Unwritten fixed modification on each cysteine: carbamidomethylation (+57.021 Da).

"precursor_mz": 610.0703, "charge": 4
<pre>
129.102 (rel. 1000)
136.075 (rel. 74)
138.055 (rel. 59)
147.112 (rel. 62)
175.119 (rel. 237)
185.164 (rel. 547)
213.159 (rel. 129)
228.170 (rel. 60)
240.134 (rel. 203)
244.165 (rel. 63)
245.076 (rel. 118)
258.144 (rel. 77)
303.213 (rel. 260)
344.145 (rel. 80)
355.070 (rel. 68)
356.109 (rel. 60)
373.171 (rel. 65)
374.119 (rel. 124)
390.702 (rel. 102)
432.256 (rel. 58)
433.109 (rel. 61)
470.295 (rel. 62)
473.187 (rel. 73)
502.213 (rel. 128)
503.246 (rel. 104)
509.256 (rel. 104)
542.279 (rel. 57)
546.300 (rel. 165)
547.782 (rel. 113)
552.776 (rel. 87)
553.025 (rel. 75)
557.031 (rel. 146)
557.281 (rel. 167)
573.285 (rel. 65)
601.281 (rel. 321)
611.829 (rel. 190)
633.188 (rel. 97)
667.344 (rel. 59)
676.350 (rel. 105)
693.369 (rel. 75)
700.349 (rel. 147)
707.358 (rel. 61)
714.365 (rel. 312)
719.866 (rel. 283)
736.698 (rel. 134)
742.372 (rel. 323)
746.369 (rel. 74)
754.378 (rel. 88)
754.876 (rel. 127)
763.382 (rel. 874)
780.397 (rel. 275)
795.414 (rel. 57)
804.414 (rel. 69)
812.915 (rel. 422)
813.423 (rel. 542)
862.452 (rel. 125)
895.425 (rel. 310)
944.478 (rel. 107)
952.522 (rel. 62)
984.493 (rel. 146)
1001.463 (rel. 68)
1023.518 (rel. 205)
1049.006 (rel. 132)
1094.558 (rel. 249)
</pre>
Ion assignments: 175.12 [y1], 303.21 [y2], 432.26 [y3], 546.30 [y4], 693.37 [y5], 780.40 [y6], 390.70 [y6^2+], 895.43 [y7], 1023.52 [y8], 1094.56 [y9], 547.78 [y9^2+], 611.83 [y10^2+], 676.35 [y11^2+], 719.87 [y12^2+], 763.38 [y13^2+], 509.26 [y13^3+], 812.92 [y14^2+], 542.28 [y14^3+], 862.45 [y15^2+], 984.49 [y17^2+], 1049.01 [y18^2+], 742.37 [y19^3+], 557.03 [y19^4+], 213.16 [b2], 470.30 [b4], 714.37 [b6], 667.34 [y11-H2O^2+], 754.38 [y13-H2O^2+], 185.16 [a2], 228.17 [int VK], 240.13 [int KE-H2O], 245.08 [int ED], 258.14 [int KE], 344.15 [int DEV], 356.11 [int EDE-H2O], 373.17 [int KED], 374.12 [int EDE], 473.19 [int EDEV], 502.21 [int KEDE], 557.28 [y19^4+ isotope], 754.88 [y13-H2O^2+ isotope], 813.42 [y14^2+ isotope]
Sequence: LVKEDEVVSSEKAKDSFNEKR
Chance of being right: 0.99
Mods: none; Formula: C104H173N29O38; Mass error: +1.0 ppm; Intensity explained: 73%; Source protein: Reticulon-4 (RTN4, Q9NQC3); Protein positions: 353-373; Precursor neutral mass: 2436.252 Da; Stretches of unproven order: L1-V2, D5-E6

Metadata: The sample was sourced from Homo sapiens. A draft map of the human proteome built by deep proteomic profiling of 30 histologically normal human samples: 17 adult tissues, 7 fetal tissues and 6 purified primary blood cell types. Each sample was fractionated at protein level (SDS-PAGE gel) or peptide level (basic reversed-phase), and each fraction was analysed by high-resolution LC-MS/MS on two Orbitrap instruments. Sample conditions: clinical group: histologically normal; time: fetal; material: heart; extract: basic reversed-phase peptide fractionation; method: basic reversed-phase fractionation, LTQ Orbitrap Elite; fraction: 12. The sample was digested using trypsin. The spectra were recorded with HCD fragmentation.